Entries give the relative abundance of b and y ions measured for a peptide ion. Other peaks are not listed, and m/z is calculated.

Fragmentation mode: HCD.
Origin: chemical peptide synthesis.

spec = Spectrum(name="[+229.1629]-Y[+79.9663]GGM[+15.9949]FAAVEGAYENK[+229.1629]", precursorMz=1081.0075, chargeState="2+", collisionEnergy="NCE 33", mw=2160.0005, masses=[376.276, 473.200, 490.319, 530.221, 587.243, 619.361, 734.278, 782.425, 853.462, 881.347, 910.483, 952.384, 1039.526, 1122.489, 1138.594, 1209.631, 1251.532, 1280.668, 1379.590, 1427.737], heights=[100, 58, 84, 17, 21, 38, 16, 39, 17, 10, 91, 26, 72, 21, 34, 39, 19, 25, 8, 14], ann=["y1", "b1", "y2", "b2", "b3", "y3", "b4", "y4", "y5", "b5", "y6", "b6", "y7", "b8", "y8", "y9", "b9", "y10", "b11", "y11"])

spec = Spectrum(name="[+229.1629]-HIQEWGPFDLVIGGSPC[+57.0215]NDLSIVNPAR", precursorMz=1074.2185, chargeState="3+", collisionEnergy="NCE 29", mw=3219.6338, masses=[175.119, 343.209, 367.229, 369.211, 457.252, 480.313, 490.761, 539.288, 556.320, 608.372, 612.822, 669.404, 670.335, 678.340, 721.856, 726.877, 737.414, 756.436, 776.411, 832.954, 835.420, 861.464, 869.520, 923.494, 980.515, 982.017, 984.547, 1098.590, 1224.636, 1242.621, 1258.621, 1339.663, 1355.674, 1442.706, 1452.747, 1499.727, 1551.816, 1556.749, 1664.900, 1669.833, 1721.921, 1768.901, 1865.975], heights=[5, 15, 4, 1, 17, 7, 6, 5, 9, 8, 3, 6, 100, 14, 1, 34, 17, 13, 13, 2, 2, 1, 12, 27, 22, 2, 5, 7, 3, 1, 4, 13, 41, 6, 7, 11, 10, 26, 5, 14, 2, 2, 3], ann=["y1", "y3", "b1", "b4++", "y4", "b2", "b6++", "b7++", "y5", "b3", "b8++", "y6", "b9++", "y12++", "y13++", "b10++", "b4", "y7", "b11++", "b12++", "y16++", "b13++", "y8", "b5", "b6", "b16++", "y9", "y10", "b8", "y23++", "y11", "b9", "y12", "y13", "b10", "y14", "b11", "y15", "b12", "y16", "b13", "y17", "b15"])

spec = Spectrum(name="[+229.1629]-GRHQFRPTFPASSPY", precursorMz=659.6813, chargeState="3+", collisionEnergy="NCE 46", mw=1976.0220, masses=[182.081, 222.150, 279.134, 287.192, 290.679, 354.709, 366.166, 428.243, 443.293, 506.294, 554.820, 580.352, 605.344, 678.878, 708.410, 727.404, 762.923, 855.479], heights=[9, 3, 100, 5, 6, 3, 2, 3, 10, 5, 2, 4, 3, 2, 2, 3, 2, 4], ann=["y1", "b2++", "y2", "b1", "b3++", "b4++", "y3", "b5++", "b2", "b6++", "b7++", "b3", "b8++", "b9++", "b4", "b10++", "b11++", "b5"])

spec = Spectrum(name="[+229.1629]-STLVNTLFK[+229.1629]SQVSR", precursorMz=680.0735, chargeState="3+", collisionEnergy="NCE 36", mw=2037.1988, masses=[175.119, 317.202, 418.250, 531.334, 576.310, 630.402, 704.909, 731.955, 744.445, 754.443, 775.471, 810.985, 839.501, 845.493, 861.509, 932.551, 933.568, 1080.636, 1408.811], heights=[80, 20, 40, 80, 20, 60, 20, 40, 40, 40, 20, 20, 40, 40, 40, 100, 60, 40, 20], ann=["y1", "b1", "b2", "b3", "y5", "b4", "y10++", "b9++", "b5", "y11++", "b10++", "y12++", "b11++", "b6", "y13++", "b13++", "y6", "y7", "y10"])

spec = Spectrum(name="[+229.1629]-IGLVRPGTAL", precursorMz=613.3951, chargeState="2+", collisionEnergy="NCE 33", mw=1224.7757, masses=[132.102, 203.139, 304.187, 343.254, 384.768, 400.276, 433.295, 458.261, 461.805, 512.329, 513.360, 547.848, 612.428, 713.430, 768.529, 826.515, 883.536], heights=[8, 19, 3, 100, 82, 17, 2, 59, 4, 17, 35, 44, 27, 14, 14, 9, 91], ann=["y1", "y2", "y3", "b1", "b5++", "b2", "b6++", "y5", "b7++", "b8++", "b3", "b9++", "b4", "y7", "b5", "y8", "y9"])

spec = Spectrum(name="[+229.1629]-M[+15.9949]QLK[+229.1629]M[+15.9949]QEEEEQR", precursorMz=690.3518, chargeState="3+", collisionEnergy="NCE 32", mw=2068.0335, masses=[175.119, 303.178, 432.220, 561.263, 819.418, 883.939], heights=[29, 100, 14, 14, 14, 57], ann=["y1", "y2", "y3", "y4", "b9++", "b10++"])